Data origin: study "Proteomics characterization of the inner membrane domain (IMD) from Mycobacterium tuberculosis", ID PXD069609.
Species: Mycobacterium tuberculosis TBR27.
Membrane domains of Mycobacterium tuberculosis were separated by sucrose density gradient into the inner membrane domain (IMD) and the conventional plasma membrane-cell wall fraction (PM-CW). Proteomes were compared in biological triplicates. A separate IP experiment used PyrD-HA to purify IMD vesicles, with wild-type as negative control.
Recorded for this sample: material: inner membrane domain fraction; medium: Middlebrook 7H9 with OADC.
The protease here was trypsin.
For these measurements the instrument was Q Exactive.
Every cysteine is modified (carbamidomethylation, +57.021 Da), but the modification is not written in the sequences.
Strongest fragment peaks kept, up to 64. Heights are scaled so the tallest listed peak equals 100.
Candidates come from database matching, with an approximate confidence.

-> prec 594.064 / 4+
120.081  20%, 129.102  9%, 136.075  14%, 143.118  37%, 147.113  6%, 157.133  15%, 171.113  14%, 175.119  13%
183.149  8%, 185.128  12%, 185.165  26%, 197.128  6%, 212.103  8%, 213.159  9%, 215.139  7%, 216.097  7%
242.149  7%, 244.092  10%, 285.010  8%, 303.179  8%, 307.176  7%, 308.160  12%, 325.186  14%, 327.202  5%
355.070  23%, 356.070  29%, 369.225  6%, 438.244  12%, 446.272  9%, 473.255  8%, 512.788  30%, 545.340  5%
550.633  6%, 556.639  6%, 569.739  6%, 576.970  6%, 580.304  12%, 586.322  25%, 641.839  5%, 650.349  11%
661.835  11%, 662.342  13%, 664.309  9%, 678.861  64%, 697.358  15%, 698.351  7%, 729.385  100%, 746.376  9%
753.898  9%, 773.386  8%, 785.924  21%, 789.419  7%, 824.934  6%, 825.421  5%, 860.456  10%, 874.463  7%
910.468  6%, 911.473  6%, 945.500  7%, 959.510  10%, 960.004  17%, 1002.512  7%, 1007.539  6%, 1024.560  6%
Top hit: IVNEPTAAALAYGLDKGEKEQR (almost certain)
Modified residues: none | Elemental formula: C103H169N29O35 | Calculated mass: 2372.2336 Da | Explained intensity: 24% | Cleavages seen: 14 of 21 | Protein: Chaperone protein DnaK (dnaK, P9WMJ9) | Taxon: Mycobacterium tuberculosis | Stretches of unproven order: I1-V2, P5-T6, G13-D15, G17-E20
Fragment annotation: {"136.075": "Imm-Y", "175.119": "y1", "185.165": "a2", "213.159": "b2", "303.179": "y2", "327.202": "b3", "580.304": "y10^2", "661.835": "y11^2", "662.342": "y11^2 13C", "697.358": "y12^2", "746.376": "y6", "753.898": "y13^2", "789.419": "y14^2", "824.934": "y15^2", "860.456": "y16^2", "874.463": "y7", "959.510": "y18^2", "960.004": "y18^2 13C"}